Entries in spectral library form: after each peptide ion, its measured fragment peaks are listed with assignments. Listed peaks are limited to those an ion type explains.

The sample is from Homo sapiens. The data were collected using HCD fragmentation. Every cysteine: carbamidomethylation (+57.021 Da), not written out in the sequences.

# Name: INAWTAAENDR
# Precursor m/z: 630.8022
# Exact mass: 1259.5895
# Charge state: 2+
m/z|Abundance|assignment
158.09|0.04|y1-NH3
159.09|0.27|imm(W)
175.12|0.17|y1
186.09|0.03|int NA
200.14|0.03|a2
211.11|0.07|b2-NH3
228.13|0.49|b2
258.12|0.04|int AW
281.16|0.03|b3-H2O
299.17|0.34|b3
404.19|0.08|y3
473.21|0.03|y8-NH3^2+
533.23|0.12|y4
604.27|0.25|y5
675.31|0.45|y6
776.36|1.00|y7
944.43|0.07|y8-H2O
1033.47|0.41|y9
1130.49|0.03|y10-NH3
1147.52|0.07|y10
Chance of being right: 99%

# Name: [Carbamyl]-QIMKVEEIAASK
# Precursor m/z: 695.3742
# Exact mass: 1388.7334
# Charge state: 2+
m/z|Abundance|assignment
101.07|0.07|imm(Q)
102.06|0.09|imm(E)
104.05|0.14|imm(M)
129.10|0.97|y1-H2O
130.09|0.17|y1-NH3
144.08|0.17|a1
147.11|0.31|y1
172.07|1.00|b1
216.13|0.09|y2-H2O
234.14|0.33|y2
260.14|0.13|int MK
268.13|0.10|b2-NH3
285.16|0.46|b2
305.18|0.20|y3
376.22|0.18|y4
489.30|0.09|y5
618.34|0.07|y6
747.39|0.16|y7
846.46|0.25|y8
974.55|0.18|y9
1105.58|0.14|y10
Chance of being right: 99%

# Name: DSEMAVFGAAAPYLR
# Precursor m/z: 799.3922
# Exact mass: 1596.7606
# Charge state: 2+
m/z|Abundance|assignment
102.06|0.06|imm(E)
104.05|0.04|imm(M)
120.08|0.03|imm(F)
136.08|0.05|imm(Y)
175.12|0.14|y1
185.06|0.05|b2-H2O
199.07|0.04|int SE-H2O
203.07|0.06|b2
203.09|0.06|int MA
217.08|0.06|int SE
261.09|0.04|int EM
261.12|0.05|int PY
271.14|0.03|int GAAA
314.10|0.25|b3-H2O
332.11|0.24|b3
348.12|0.04|int SEM
419.16|0.04|int SEMA
445.14|0.04|b4-H2O
463.15|0.09|b4
516.18|0.07|b5-H2O
531.30|0.15|y4-NH3
534.19|0.16|b5
548.32|0.23|y4
619.36|0.15|y5
633.26|0.02|b6
690.40|0.19|y6
761.44|0.15|y7
818.46|0.67|y8
965.53|1.00|y9
1064.60|0.37|y10
1135.63|0.23|y11
1266.67|0.06|y12
Chance of being right: 99%

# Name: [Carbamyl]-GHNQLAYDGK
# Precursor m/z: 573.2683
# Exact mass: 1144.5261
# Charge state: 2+
m/z|Abundance|assignment
129.10|0.32|y1-H2O
130.09|0.17|y1-NH3
136.08|0.24|imm(Y)
147.11|0.30|y1
186.12|0.16|y2-H2O
204.13|1.00|y2
210.10|0.25|a2
238.09|0.52|b2
243.11|0.16|int NQ
252.11|0.10|int HN
279.10|0.07|int YD
301.15|0.10|y3-H2O
319.16|0.40|y3
352.14|0.32|b3
356.19|0.14|int NQL
427.23|0.10|int NQLA
463.17|0.09|b4-NH3
464.21|0.08|y4-H2O
480.19|0.48|b4
482.22|0.29|y4
523.26|0.11|y9^2+
553.26|0.28|y5
576.25|0.09|b5-NH3
593.28|0.25|b5
664.32|0.19|b6
666.34|0.15|y6
777.38|0.08|y7-NH3
908.45|0.24|y8
Chance of being right: 99%

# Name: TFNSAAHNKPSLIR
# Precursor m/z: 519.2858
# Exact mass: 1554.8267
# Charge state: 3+
m/z|Abundance|assignment
120.08|0.15|imm(F)
175.12|0.27|y1
202.08|0.10|int NS
209.10|0.05|int AH
221.13|1.00|a2
249.12|0.11|b2
252.11|0.06|int HN
262.12|0.04|int FN
273.12|0.09|int NSA
380.21|0.04|int HNK
474.27|0.04|y8-NH3^2+
482.79|0.19|y8^2+
553.82|0.07|y10^2+
585.37|0.45|y5
597.34|0.17|y11^2+
645.36|0.04|y12-H2O^2+
645.85|0.13|y12-NH3^2+
654.36|0.29|y12^2+
713.47|0.16|y6
727.90|0.05|y13^2+
810.48|0.04|y7-NH3
827.51|0.27|y7
964.57|0.14|y8
1035.61|0.08|y9
Chance of being right: 90%

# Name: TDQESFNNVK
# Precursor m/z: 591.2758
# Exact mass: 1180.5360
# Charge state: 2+
m/z|Abundance|assignment
101.07|0.53|imm(Q)
120.08|0.17|imm(F)
129.10|0.15|y1-H2O
130.09|0.11|y1-NH3
147.11|0.28|y1
189.09|0.39|a2
199.07|0.08|b2-H2O
217.08|0.51|b2
229.09|0.08|int NN
230.11|0.08|int QE-CO
244.09|0.20|int DQ
246.18|0.13|y2
258.11|0.14|int QE
327.13|0.10|b3-H2O
328.11|0.08|b3-NH3
345.14|0.24|b3
360.22|0.18|y3
463.19|0.08|int SFNN
474.23|0.29|y8-H2O^2+
621.33|0.32|y5
708.37|1.00|y6
819.40|0.15|y7-H2O
837.41|0.76|y7
948.44|0.34|y8-NH3
965.47|0.28|y8
1080.49|0.12|y9
Chance of being right: 99%